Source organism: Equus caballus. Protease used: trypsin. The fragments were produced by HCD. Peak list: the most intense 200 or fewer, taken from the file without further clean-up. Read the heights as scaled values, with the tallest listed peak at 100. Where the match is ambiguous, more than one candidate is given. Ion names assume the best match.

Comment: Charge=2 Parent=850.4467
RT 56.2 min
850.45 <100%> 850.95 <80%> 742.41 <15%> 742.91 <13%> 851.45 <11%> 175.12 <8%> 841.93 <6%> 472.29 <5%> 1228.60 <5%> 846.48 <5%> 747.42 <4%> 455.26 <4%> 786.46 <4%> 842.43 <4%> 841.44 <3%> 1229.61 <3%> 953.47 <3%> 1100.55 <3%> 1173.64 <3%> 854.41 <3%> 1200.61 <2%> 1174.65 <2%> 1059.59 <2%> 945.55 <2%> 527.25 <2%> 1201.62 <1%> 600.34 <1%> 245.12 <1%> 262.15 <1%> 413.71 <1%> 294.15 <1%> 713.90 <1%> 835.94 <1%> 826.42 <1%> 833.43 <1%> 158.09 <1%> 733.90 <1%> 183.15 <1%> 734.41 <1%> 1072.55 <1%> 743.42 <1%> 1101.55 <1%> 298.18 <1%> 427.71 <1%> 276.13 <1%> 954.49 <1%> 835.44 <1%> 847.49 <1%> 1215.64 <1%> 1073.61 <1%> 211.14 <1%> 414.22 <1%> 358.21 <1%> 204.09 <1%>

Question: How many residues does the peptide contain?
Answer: Number of residues: 15.

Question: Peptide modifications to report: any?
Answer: No, none.

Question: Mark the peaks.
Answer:
* 158.09 = y_1-NH3
* 175.12 = y_1
* 183.15 = internal PL-CO
* 211.14 = internal PL
* 245.12 = y_2-NH3
* 262.15 = y_2
* 276.13 = internal FQ
* 298.18 = internal PLS
* 358.21 = y_3-NH3
* 427.71 = b_8++
* 455.26 = y_4-NH3
* 472.29 = y_4
* 527.25 = b_5
* 600.34 = y_5
* 713.90 = y_12++
* 733.90 = y_13-NH3++
* 734.41 = y_13-NH3++ M+1
* 742.41 = y_13++
* 742.91 = y_13++ M+1
* 743.42 = y_13++ M+2
* 747.42 = y_6
* 826.42 = a_8
* 841.44 = prec-H2O++
* 841.93 = prec-NH3++
* 842.43 = prec-NH3++ M+1
* 846.48 = y_7
* 850.45 = prec++
* 850.95 = prec++ M+1
* 851.45 = prec++ M+2
* 854.41 = b_8
* 945.55 = y_8
* 953.47 = b_9
* 954.49 = b_9 M+1
* 1059.59 = y_9
* 1072.55 = a_10
* 1100.55 = b_10
* 1101.55 = b_10 M+1
* 1173.64 = y_10
* 1174.65 = y_10 M+1
* 1200.61 = a_11
* 1201.62 = a_11 M+1
* 1228.60 = b_11
* 1229.61 = b_11 M+1

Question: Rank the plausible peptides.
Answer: SEGPRNNVVFQPLSR (confidence 99%)

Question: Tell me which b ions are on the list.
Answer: b5, b8, b9, b10 and b11.

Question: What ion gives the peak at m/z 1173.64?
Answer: Ion: y_10. m/z: 1173.64. Corresponds to the last 10 residues (NNVVFQPLSR), charge 1+.

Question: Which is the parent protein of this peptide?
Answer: Mucin 4, cell surface associated (A0A5F5PJL2), residues 1030 to 1044; the same sequence is also encoded elsewhere (other genes: 1).

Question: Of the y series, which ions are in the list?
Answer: y1, y2, y4, y5, y6, y7, y8, y9, y10, y12 and y13.